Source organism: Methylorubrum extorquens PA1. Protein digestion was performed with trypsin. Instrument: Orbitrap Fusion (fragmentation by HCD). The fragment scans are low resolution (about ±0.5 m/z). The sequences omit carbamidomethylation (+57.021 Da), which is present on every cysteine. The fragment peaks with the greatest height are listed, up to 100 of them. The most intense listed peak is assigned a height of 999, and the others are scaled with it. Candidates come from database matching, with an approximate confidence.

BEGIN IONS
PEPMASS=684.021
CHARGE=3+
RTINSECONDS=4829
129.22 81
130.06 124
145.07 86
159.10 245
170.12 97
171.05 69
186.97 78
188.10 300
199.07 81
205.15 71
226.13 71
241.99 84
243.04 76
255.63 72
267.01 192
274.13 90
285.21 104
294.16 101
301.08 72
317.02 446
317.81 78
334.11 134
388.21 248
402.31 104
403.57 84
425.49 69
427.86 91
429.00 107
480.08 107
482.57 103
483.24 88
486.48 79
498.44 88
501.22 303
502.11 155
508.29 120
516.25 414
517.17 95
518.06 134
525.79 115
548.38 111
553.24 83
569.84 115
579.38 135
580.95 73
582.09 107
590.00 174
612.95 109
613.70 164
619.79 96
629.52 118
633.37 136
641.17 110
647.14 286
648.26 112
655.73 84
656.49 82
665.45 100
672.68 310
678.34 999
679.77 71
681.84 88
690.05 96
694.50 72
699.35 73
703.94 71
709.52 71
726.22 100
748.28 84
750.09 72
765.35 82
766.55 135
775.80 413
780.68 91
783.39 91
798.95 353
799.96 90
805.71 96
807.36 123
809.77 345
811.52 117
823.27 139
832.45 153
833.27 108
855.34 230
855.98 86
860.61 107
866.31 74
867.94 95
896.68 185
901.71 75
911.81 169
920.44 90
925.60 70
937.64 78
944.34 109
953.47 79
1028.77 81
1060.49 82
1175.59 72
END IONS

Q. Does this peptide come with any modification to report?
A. Yes, report carbamylation on the N-terminus.

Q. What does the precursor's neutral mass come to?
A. Neutral mass = 3 × (m/z − 1.00728) = 2049.041 Da.

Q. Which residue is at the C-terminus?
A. Lysine (K).

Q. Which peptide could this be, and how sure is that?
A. (+43.01)-TDGALVSANKLDDTVNVFK
Match confidence: fairly high

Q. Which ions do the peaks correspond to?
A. {"130.06": "y1-NH3", "145.07": "b1", "294.16": "y2", "317.02": "b3", "388.21": "b4", "427.86": "b9-H2O++", "483.24": "b5-H2O", "501.22": "b5", "525.79": "y9++", "580.95": "y10-H2O++", "590.00": "y10++", "647.14": "y11++", "672.68": "b13++", "678.34": "p-H2O+++", "726.22": "y13++", "775.80": "y14++", "920.44": "y8-NH3", "937.64": "y8", "953.47": "y18++"}

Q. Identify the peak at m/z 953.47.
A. m/z 953.47 is assigned as y18++, that is, the last 18 residues (DGALVSANKLDDTVNVFK), charge 2+.

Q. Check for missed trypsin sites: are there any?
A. It contains 1, located after K10.

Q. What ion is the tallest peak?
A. The annotation at m/z 678.34 is p-H2O+++, which stands for the whole peptide after loss of water.